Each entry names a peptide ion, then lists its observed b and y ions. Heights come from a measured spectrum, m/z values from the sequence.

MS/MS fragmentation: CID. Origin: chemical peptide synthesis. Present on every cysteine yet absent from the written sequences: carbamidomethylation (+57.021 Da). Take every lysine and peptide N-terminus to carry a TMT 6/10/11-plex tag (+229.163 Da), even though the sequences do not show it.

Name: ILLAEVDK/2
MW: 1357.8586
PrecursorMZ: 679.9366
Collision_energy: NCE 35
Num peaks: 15
343.254 430 b1
360.210 10 y4++
376.276 999 y1
456.338 699 b2
491.303 260 y2
569.422 559 b3
590.371 380 y3
640.460 340 b4
719.414 340 y4
769.502 440 b5
790.451 669 y5
868.570 200 b6
903.535 440 y6
983.597 889 b7
1016.619 659 y7

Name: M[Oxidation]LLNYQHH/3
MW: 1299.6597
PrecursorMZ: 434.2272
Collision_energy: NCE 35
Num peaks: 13
156.077 71 y1
293.136 176 y2
349.654 212 y5++
377.206 200 b1
406.196 59 y6++
421.194 118 y3
462.738 35 y7++
490.290 999 b2
573.302 82 b7++
584.258 294 y4
603.374 212 b3
698.300 564 y5
717.417 141 b4

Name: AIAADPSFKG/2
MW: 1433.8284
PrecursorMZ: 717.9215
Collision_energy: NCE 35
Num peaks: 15
301.207 100 b1
414.291 110 b2
433.297 30 y2
485.328 90 b3
556.366 70 b4
580.366 40 y3
667.398 20 y4
671.393 869 b5
680.405 90 b9++
764.450 999 y5
855.477 10 b7
879.477 60 y6
950.514 50 y7
1021.552 90 y8
1134.636 50 y9

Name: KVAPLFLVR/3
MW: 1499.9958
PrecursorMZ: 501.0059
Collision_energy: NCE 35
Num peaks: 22
175.119 110 y1
294.218 160 b1++
343.752 300 b2++
372.742 20 y6++
379.270 509 b3++
387.271 20 y3
427.797 40 b4++
457.795 20 y8++
484.339 360 b5++
534.340 60 y4
557.873 999 b6++
587.428 30 b1
614.415 929 b7++
647.424 30 y5
663.949 220 b8++
686.497 30 b2
744.477 410 y6
757.534 40 b3
815.514 90 y7
914.582 70 y8
967.670 10 b5
1114.739 10 b6

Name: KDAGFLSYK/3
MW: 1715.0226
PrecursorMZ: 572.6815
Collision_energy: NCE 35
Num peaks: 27
188.642 10 y1++
294.218 50 b1++
313.689 10 y3++
351.731 999 b2++
376.276 220 y1
387.250 150 b3++
415.760 280 b4++
443.765 20 y5++
472.276 30 y6++
489.295 909 b5++
539.339 340 y2
545.837 749 b6++
587.428 20 b1
589.353 240 b7++
626.371 699 y3
670.884 90 b8++
702.455 80 b2
739.455 280 y4
773.492 40 b3
830.514 30 b4
886.524 60 y5
943.545 80 y6
977.582 60 b5
1014.582 230 y7
1090.666 30 b6
1129.609 30 y8
1177.698 20 b7

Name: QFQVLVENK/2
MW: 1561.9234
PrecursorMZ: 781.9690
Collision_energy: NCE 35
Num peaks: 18
358.229 519 b1
359.718 60 y4++
376.276 240 y1
490.319 699 y2
505.297 330 b2
603.358 10 y8++
619.361 879 y3
633.356 879 b3
718.430 719 y4
732.424 929 b4
831.514 999 y5
845.508 809 b5
930.582 529 y6
944.577 599 b6
1058.641 340 y7
1073.619 549 b7
1187.662 160 b8
1205.709 809 y8

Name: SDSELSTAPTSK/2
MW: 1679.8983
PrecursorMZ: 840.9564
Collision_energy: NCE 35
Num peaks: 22
317.202 30 b1
376.276 70 y1
432.229 270 b2
463.308 100 y2
519.261 50 b3
564.355 40 y3
648.304 350 b4
661.408 999 y4
732.445 300 y5
761.388 300 b5
833.493 90 y6
848.420 90 b6
920.525 330 y7
949.468 170 b7
1020.505 390 b8
1033.609 220 y8
1117.557 10 b9
1162.652 50 y9
1218.605 30 b10
1249.684 270 y10
1305.637 30 b11
1364.711 40 y11

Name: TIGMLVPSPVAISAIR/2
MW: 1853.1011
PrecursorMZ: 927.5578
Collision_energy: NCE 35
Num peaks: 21
331.218 70 b1
444.302 70 b2
446.272 20 y4
501.323 130 b3
559.356 10 y5
630.393 20 y6
632.364 280 b4
745.448 519 b5
826.515 120 y8
844.516 659 b6
913.547 30 y9
1010.599 999 y10
1028.601 60 b8
1109.668 250 y11
1222.752 150 y12
1224.722 20 b10
1295.760 10 b11
1353.792 50 y13
1410.814 170 y14
1523.898 80 y15
1679.997 20 b15

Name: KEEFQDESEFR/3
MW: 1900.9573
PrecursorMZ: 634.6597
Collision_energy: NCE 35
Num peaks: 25
294.218 31 b1++
322.187 381 y2
358.739 144 b2++
423.260 299 b3++
451.230 21 y3
496.794 103 b4++
529.233 21 y8++
538.262 216 y4
560.824 227 b5++
587.428 31 b1
593.754 51 y9++
618.337 999 b6++
667.305 433 y5
682.859 505 b7++
716.471 21 b2
726.375 155 b8++
782.332 247 y6
790.896 679 b9++
845.513 21 b3
864.430 237 b10++
910.390 51 y7
992.582 21 b4
1057.458 124 y8
1186.501 51 y9
1315.544 31 y10

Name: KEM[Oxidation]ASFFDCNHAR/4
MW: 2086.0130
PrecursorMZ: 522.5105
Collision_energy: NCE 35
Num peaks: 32
175.119 100 y1
192.111 75 y3++
246.156 250 y2
249.133 50 y4++
294.218 50 b1++
329.148 799 y5++
358.739 200 b2++
383.215 350 y3
386.661 200 y6++
432.257 100 b3++
460.196 175 y7++
467.775 100 b4++
497.258 475 y4
500.871 100 y12+++
511.291 549 b5++
533.730 25 y8++
577.246 50 y9++
584.825 999 b6++
587.428 25 b1
612.764 50 y10++
614.629 225 b11+++
638.308 200 b12+++
657.289 325 y5
658.360 350 b7++
686.282 50 y11++
715.873 949 b8++
716.471 999 b2
750.803 100 y12++
772.315 350 y6
795.888 150 b9++
852.910 175 b10++
919.384 75 y7

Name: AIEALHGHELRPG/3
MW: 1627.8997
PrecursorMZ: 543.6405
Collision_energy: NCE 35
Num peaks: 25
173.092 50 y2
301.207 80 b1
329.193 80 y3
354.693 90 y6++
383.204 280 y7++
414.291 100 b2
432.761 410 b6++
442.277 569 y4
451.733 839 y8++
461.271 240 b7++
508.275 110 y9++
529.801 270 b8++
571.320 340 y5
594.322 649 b9++
608.315 20 y11++
614.371 440 b4
650.864 130 b10++
664.857 40 y12++
708.379 490 y6
727.455 999 b5
728.915 689 b11++
765.400 859 y7
864.514 110 b6
902.459 100 y8
921.536 80 b7

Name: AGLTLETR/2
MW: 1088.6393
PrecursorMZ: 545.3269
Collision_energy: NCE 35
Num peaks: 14
175.119 50 y1
259.650 70 y4++
276.167 819 y2
301.207 40 b1
358.229 30 b2
471.313 80 b3
518.293 20 y4
572.361 120 b4
619.341 40 y5
685.445 170 b5
732.425 20 y6
789.446 90 y7
814.487 999 b6
915.535 80 b7

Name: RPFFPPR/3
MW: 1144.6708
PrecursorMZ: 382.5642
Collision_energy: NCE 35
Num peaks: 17
175.119 190 y1
185.116 70 y3++
193.639 180 b1++
242.166 40 b2++
258.650 50 y4++
272.172 160 y2
315.700 170 b3++
369.224 999 y3
386.271 20 b1
389.234 719 b4++
437.760 350 b5++
486.287 160 b6++
516.293 290 y4
630.393 20 b3
663.361 40 y5
760.414 140 y6
777.461 20 b4